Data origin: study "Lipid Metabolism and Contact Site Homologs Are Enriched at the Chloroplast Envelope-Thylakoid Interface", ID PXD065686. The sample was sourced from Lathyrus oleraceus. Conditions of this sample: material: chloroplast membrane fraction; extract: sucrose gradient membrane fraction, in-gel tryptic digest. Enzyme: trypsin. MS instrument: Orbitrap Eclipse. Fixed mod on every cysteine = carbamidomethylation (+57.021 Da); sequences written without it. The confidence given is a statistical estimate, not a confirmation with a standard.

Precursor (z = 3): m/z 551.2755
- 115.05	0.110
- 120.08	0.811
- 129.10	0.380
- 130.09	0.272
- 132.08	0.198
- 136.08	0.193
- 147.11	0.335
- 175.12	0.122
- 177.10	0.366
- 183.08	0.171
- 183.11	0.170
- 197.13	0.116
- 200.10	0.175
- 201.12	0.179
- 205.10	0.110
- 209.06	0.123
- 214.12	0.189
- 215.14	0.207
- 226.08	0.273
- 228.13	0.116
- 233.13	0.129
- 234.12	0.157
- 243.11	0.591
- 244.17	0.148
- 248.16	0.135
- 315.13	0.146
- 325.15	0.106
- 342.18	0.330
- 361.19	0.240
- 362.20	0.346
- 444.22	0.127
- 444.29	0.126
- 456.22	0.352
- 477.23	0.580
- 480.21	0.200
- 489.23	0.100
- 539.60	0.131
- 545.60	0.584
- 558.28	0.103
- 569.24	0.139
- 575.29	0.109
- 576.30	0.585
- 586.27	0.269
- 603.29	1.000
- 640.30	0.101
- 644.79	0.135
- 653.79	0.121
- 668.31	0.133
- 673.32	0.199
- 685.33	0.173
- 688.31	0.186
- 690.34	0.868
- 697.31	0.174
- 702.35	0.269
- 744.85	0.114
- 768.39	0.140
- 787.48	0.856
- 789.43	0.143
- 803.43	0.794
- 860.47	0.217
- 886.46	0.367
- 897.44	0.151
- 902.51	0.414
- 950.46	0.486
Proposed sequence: NQVNFVM(+15.99)LNVDNTK (confident)
Share of listed intensity explained: 61%
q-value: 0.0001
Protein match: Thioredoxin-like protein HCF164, chloroplastic (KIW84_024809, A0A9D4YHQ4)
Species: Pisum sativum
Measured neutral mass: 1650.805 Da
Order not shown by the fragments: N1-Q2
Assignments:
- 115.05	0.110 [none]
- 120.08	0.811 [imm(F)]
- 129.10	0.380 [y1-H2O]
- 130.09	0.272 [y1-NH3]
- 132.08	0.198 [none]
- 136.08	0.193 [none]
- 147.11	0.335 [y1]
- 175.12	0.122 [none]
- 177.10	0.366 [none]
- 183.08	0.171 [none]
- 183.11	0.170 [none]
- 197.13	0.116 [none]
- 200.10	0.175 [none]
- 201.12	0.179 [none]
- 205.10	0.110 [none]
- 209.06	0.123 [none]
- 214.12	0.189 [internal VN]
- 215.14	0.207 [none]
- 226.08	0.273 [b2-NH3]
- 228.13	0.116 [internal QV]
- 233.13	0.129 [none]
- 234.12	0.157 [none]
- 243.11	0.591 [b2]
- 244.17	0.148 [none]
- 248.16	0.135 [y2]
- 315.13	0.146 [none]
- 325.15	0.106 [b3-NH3]
- 342.18	0.330 [b3]
- 361.19	0.240 [internal VNF]
- 362.20	0.346 [y3]
- 444.22	0.127 [none]
- 444.29	0.126 [none]
- 456.22	0.352 [b4]
- 477.23	0.580 [y4]
- 480.21	0.200 [none]
- 489.23	0.100 [none]
- 539.60	0.131 [none]
- 545.60	0.584 [parent-NH3^3+]
- 558.28	0.103 [none]
- 569.24	0.139 [none]
- 575.29	0.109 [a5]
- 576.30	0.585 [y5]
- 586.27	0.269 [b5-NH3]
- 603.29	1.000 [b5]
- 640.30	0.101 [none]
- 644.79	0.135 [none]
- 653.79	0.121 [none]
- 668.31	0.133 [none]
- 673.32	0.199 [none]
- 685.33	0.173 [b6-NH3]
- 688.31	0.186 [none]
- 690.34	0.868 [y6]
- 697.31	0.174 [none]
- 702.35	0.269 [b6]
- 744.85	0.114 [none]
- 768.39	0.140 [none]
- 787.48	0.856 [none]
- 789.43	0.143 [none]
- 803.43	0.794 [y7]
- 860.47	0.217 [none]
- 886.46	0.367 [y8-CH4SO]
- 897.44	0.151 [none]
- 902.51	0.414 [none]
- 950.46	0.486 [y8]